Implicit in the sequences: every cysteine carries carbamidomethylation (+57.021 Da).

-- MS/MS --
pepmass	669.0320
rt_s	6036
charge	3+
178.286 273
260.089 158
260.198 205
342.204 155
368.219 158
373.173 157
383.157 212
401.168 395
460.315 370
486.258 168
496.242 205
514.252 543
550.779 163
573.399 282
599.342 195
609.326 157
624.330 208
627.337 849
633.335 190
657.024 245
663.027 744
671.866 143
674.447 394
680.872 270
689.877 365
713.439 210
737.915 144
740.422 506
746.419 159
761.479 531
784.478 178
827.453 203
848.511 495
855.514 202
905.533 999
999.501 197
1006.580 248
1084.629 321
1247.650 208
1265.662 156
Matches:
1) NGLDLILSGDTGSSTISLLK selected as M+1 (fairly confident, 90%)
Modified residues: none
Calculated monoisotopic mass: 2003.0787 Da
Explained intensity: 57%
Cleavages seen: 11 of 19
Residues whose order the peaks leave open: N1-L5, S8-D10, S17-L18, L19-K20
Fragment assignments: [(260.20, "y2"), (460.32, "y4"), (573.40, "y5"), (674.45, "y6"), (761.48, "y7"), (848.51, "y8"), (905.53, "y9"), (1006.58, "y10"), (1265.66, "y13"), (633.34, "y13++"), (689.88, "y14++"), (746.42, "y15++"), (1247.65, "y13-H2O"), (624.33, "y13-H2O++"), (680.87, "y14-H2O++"), (383.16, "b4-NH3"), (496.24, "b5-NH3"), (609.33, "b6-NH3"), (663.03, "p-NH3+++"), (260.09, "internal SGD"), (342.20, "internal LDL"), (373.17, "internal LSGD")]

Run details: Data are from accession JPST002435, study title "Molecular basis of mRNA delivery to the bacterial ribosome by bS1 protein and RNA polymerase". Biological source: Escherichia coli. Sample conditions: fraction: peptide SEC fraction 9. Digestion of the proteins employed trypsin. The spectra come from Orbitrap Fusion Lumos, and fragmentation was by HCD.